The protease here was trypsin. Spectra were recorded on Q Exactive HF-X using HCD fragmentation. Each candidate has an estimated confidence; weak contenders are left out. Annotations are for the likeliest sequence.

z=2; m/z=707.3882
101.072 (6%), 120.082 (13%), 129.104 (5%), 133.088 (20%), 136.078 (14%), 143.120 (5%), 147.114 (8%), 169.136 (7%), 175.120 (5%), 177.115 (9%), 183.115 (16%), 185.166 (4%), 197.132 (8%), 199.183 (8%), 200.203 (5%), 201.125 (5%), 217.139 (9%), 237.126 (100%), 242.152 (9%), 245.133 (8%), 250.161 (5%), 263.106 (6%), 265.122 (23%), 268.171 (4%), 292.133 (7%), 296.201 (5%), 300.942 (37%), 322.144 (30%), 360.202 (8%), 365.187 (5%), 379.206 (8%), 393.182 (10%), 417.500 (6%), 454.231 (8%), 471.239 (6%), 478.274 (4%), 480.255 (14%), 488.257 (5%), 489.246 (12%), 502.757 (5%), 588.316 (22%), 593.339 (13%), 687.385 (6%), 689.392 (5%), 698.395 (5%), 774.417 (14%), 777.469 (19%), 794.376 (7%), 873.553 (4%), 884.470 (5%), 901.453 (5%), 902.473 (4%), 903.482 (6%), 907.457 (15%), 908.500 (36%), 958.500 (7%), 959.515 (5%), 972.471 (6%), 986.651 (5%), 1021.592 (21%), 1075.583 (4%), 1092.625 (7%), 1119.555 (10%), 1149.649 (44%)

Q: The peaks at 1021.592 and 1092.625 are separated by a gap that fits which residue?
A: With a residue mass of 71.037, alanine (A) matches the gap of 71.033.

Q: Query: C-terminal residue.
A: K, that is, lysine.

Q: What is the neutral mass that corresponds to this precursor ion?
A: 1412.762 Da, calculated as (m/z − 1.00728) × 2.

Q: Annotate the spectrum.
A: 147.114 -> y1 +K, 379.206 -> y3 +TM, 480.255 -> y4 +T, 593.339 -> y5 +L, 777.469 -> y7 +AL, 908.500 -> y8 +M, 1021.592 -> y9 +L, 1092.625 -> y10 +A, 1149.649 -> y11 +G, 265.122 -> b2 +TY, 322.144 -> b3 +G, 393.182 -> b4 +A, 129.104 -> y1-18, 689.392 -> y6-17, 488.257 -> b5-18, 237.126 -> a2, 365.187 -> a4, 217.139 -> int LM-28, 242.152 -> int GAL, 245.133 -> int LM, 292.133 -> int YGA, 136.078 -> immonium Y

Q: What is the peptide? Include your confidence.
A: TYGALMALLTTMK
Est. probability: 99%

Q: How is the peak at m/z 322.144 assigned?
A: The peak at m/z 322.144 is assigned to b3, which represents the first 3 residues (TYG), charge 1+.

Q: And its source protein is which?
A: Argininosuccinate lyase (argH, A0AB35FWX6, Leuconostoc gelidum), residues 301 to 313 (other genes whose proteins hold it: 1).

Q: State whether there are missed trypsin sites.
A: Zero missed sites.